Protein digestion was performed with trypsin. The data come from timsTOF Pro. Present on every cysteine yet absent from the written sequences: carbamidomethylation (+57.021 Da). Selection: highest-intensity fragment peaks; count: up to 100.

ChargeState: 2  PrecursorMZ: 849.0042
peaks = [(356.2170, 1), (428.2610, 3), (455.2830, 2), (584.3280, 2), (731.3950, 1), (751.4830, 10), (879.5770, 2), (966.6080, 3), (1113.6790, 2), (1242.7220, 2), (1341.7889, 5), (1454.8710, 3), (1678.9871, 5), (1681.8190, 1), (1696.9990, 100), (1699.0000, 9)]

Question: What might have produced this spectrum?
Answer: ELIVEFSKPLLPVGR, almost certain, 99%

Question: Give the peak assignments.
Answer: y4 428.2610 | y7 751.4830 | y8 879.5770 | y9 966.6080 | y10 1113.6790 | y11 1242.7220 | y12 1341.7889 | y13 1454.8710 | b3 356.2170 | b4 455.2830 | b5 584.3280 | b6 731.3950 | prec 1696.9990

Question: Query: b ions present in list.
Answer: b3, b4, b5 and b6.

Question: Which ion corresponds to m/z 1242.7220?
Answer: The signal at m/z 1242.7220 corresponds to y11, namely the last 11 residues (EFSKPLLPVGR), charge 1+.

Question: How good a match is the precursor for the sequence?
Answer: The deviation from the calculated m/z of 849.0034 is +0.9 ppm.

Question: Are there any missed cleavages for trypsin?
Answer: Count: 0.